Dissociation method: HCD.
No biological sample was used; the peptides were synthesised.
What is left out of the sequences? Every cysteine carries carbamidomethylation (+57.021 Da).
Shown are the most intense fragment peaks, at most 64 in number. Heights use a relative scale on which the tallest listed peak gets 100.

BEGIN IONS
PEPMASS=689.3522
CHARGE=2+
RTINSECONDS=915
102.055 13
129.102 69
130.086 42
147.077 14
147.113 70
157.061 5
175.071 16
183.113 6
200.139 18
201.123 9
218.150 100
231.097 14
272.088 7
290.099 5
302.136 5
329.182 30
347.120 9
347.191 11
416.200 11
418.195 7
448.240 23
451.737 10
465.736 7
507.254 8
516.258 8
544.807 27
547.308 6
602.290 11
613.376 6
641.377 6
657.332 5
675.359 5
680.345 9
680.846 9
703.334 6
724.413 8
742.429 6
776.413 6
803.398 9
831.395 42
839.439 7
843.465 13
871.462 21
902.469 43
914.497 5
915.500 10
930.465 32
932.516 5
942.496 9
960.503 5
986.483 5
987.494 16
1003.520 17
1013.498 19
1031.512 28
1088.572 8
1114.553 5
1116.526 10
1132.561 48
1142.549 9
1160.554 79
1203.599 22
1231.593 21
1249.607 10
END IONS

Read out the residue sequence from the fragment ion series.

Precursor neutral mass is 1376.690 Da (m/z 689.3522, charge state 2+).

For the y series, read from the C-terminus and start from water plus a proton (19.018):
y1 147.113: +128.095 = K
y2 218.150: +71.037 = A
y3 347.191: +129.041 = E
y4 448.240: +101.049 = T
y5 547.308: +99.068 = V
y7 776.413: +229.105 = a gap (could be Q + T, in either order)
y8 932.516: +156.103 = R
MH+ exceeds the last y ion by 445.18, corresponding to a gap (residues unknown)

For the b series, read from the N-terminus and start from a proton (1.007):
b2 175.071: +174.064 = a mass that would fit S + S
b3 290.099: +115.028 = D
b4 347.120: +57.021 = G
b6 602.290: +255.170 = a gap (could be R + V, in either order)
b7 703.334: +101.044 = T
b8 831.395: +128.061 = Q
b9 930.465: +99.070 = V
b10 1031.512: +101.047 = T
b11 1160.554: +129.042 = E
b12 1231.593: +71.039 = A
From: last b ion; to: whole peptide (MH+ - H2O); difference: 128.09 = K

Joining the ladders at b 347.120 and y 932.516: 99.07 = V

That gives (174.064 Da)DGVRTQVTEAK; these steps do not settle the rest.

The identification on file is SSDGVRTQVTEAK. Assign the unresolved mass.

- SS: calculated 174.064, observed 174.064
Calculated mass 1376.690 Da; observed 1376.690 Da.

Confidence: 99%
Explained peaks: 102.055: imm(E); 129.102: y1-H2O; 130.086: y1-NH3; 147.077: a2; 147.113: y1; 157.061: b2-H2O; 175.071: b2; 200.139: y2-H2O; 201.123: y2-NH3; 218.150: y2; 231.097: internal TE; 272.088: b3-H2O; 290.099: b3; 302.136: internal TEA; 329.182: y3-H2O; 347.120: b4; 347.191: y3; 416.200: b8++; 448.240: y4; 465.736: b9++; 507.254: b10-H2O++; 516.258: b10++; 544.807: y10++; 547.308: y5; 602.290: b6; 680.345: parent-H2O++; 680.846: parent-H2O++ 13C; 703.334: b7; 776.413: y7; 803.398: a8; 831.395: b8; 902.469: a9; 914.497: y8-H2O; 930.465: b9; 932.516: y8; 1003.520: a10; 1013.498: b10-H2O; 1031.512: b10; 1132.561: a11; 1142.549: b11-H2O; 1160.554: b11; 1203.599: a12; 1231.593: b12